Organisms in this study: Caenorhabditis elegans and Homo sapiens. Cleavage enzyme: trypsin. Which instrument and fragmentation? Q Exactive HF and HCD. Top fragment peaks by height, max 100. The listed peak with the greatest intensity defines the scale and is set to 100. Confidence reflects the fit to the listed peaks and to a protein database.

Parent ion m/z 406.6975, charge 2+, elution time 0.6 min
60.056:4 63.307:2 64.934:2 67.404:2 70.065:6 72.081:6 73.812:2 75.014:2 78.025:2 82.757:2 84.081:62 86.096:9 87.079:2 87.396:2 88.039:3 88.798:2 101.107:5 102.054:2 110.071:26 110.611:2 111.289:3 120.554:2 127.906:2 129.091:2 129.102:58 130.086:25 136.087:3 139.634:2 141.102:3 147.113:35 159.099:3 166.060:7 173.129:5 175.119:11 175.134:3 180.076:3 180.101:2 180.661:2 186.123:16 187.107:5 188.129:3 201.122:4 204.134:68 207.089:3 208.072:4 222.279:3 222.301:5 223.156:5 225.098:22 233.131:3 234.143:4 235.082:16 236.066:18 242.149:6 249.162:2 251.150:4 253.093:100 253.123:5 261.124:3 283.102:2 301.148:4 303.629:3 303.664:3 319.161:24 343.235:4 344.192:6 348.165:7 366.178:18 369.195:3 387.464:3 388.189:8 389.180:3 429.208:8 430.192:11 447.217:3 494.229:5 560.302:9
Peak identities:
147.113: y(1) +K
204.134: y(2) +G
319.161: y(3) +N[Deamidated]
447.217: y(4) +Q
560.302: y(5) +I
253.093: b(2) +DH
366.178: b(3) +I
129.102: y(1)-H2O
130.086: y(1)-NH3
186.123: y(2)-H2O
187.107: y(2)-NH3
301.148: y(3)-H2O
429.208: y(4)-H2O
430.192: y(4)-NH3
235.082: b(2)-H2O
348.165: b(3)-H2O
88.039: a(1)
225.098: a(2)
223.156: internal HI-CO
242.149: internal IQ
251.150: internal HI
84.081: immonium K-NH3
86.096: immonium L/I
101.107: immonium K
110.071: immonium H
Peptide call: DHIQN[Deamidated]GK (near certain)
Modified residues: deamidation on N5; Formula: C33H53N11O13; Calculated monoisotopic mass: 811.3824 Da; Precursor mass error: -2.4 ppm; Share of listed intensity explained: 74%; Bonds covered: 5 of 6; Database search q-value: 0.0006; Protein's organism: Homo sapiens; Observed mass: 811.380 Da